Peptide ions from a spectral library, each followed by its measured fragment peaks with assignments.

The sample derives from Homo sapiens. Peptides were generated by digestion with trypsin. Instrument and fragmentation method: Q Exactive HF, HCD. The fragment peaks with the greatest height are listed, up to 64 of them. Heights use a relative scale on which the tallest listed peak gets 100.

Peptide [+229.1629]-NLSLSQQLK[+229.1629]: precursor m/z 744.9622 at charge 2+
{110.072, 8}
{136.076, 5}
{138.055, 84}
{144.066, 6}
{168.066, 22}
{173.150, 7}
{175.119, 5}
{175.156, 4}
{176.160, 6}
{186.076, 7}
{186.153, 9}
{188.160, 9}
{188.166, 3}
{204.087, 25}
{216.098, 4} = int. SQ
{228.134, 4}
{230.170, 100} = intact tag
{230.177, 34}
{248.181, 13}
{248.187, 6}
{273.212, 3}
{316.218, 18} = a1
{343.261, 8}
{344.213, 63} = b1
{345.197, 3}
{376.276, 47} = y1
{384.296, 6}
{429.302, 19} = a2
{456.345, 5}
{457.297, 30} = b2
{489.360, 24} = y2
{516.334, 7} = a3
{526.319, 9} = b3-H2O
{544.329, 45} = b3
{570.388, 8}
{600.392, 6} = y3-NH3
{617.418, 13} = y3
{629.418, 7} = a4
{639.403, 7} = b4-H2O
{657.413, 19} = b4
{716.453, 3}
{726.435, 4} = b5-H2O
{728.449, 6} = y4-NH3
{736.448, 8} = precursor-NH3++
{761.472, 8}
{797.514, 4}
{832.509, 24} = y5
{844.508, 4} = a6
{854.493, 7} = b6-H2O
{872.504, 15} = b6
{889.530, 9}
{945.593, 8} = y6
{972.568, 5} = a7
{1000.563, 18} = b7
{1032.625, 15} = y7
{1113.646, 8} = b8
{1145.711, 7} = y8
{1259.751, 6}
{1314.764, 4}
{1316.779, 3}
{1330.790, 11}
{1331.790, 16}
{1333.799, 10}
{1334.798, 15}
How sure: 99%

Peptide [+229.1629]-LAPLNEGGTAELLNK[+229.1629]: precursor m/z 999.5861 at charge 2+
{110.072, 4}
{120.081, 4}
{136.076, 6}
{138.055, 4}
{141.102, 3} = int. AP-CO
{169.097, 3} = int. AP
{173.150, 5}
{175.156, 2}
{176.160, 3}
{176.166, 4}
{183.149, 8} = int. PL-CO
{185.127, 4}
{186.153, 6}
{188.160, 4}
{188.166, 4}
{211.144, 5} = int. PL
{230.170, 100} = intact tag
{230.177, 19}
{244.093, 3} = int. NE
{248.181, 4}
{304.368, 3}
{313.244, 2}
{315.259, 25} = a1
{325.187, 6} = int. PLN
{342.270, 4}
{343.254, 53} = b1
{376.276, 20} = y1
{384.297, 3}
{386.296, 10} = a2
{389.256, 3}
{414.291, 37} = b2
{454.231, 3} = int. PLNE
{473.293, 3} = y2-NH3
{490.319, 15} = y2
{511.344, 5} = b3
{528.337, 3}
{537.331, 2}
{549.340, 3}
{555.353, 2}
{596.436, 3} = a4
{599.374, 2}
{603.403, 11} = y3
{618.301, 4}
{624.428, 5} = b4
{712.401, 7}
{716.487, 8} = y4
{718.416, 8}
{727.432, 3}
{728.431, 4}
{738.471, 6} = b5
{839.523, 2} = a6
{845.533, 3} = y5
{867.516, 3} = b6
{916.566, 4} = y6
{1131.659, 4} = y9
{1260.707, 3} = y10
{1282.574, 4}
{1282.688, 3} = b11
{1283.694, 3} = b11 isotope
{1288.593, 3}
{1375.753, 2}
{1584.885, 2} = y13
{1585.884, 5}
{1841.860, 3}
How sure: 99%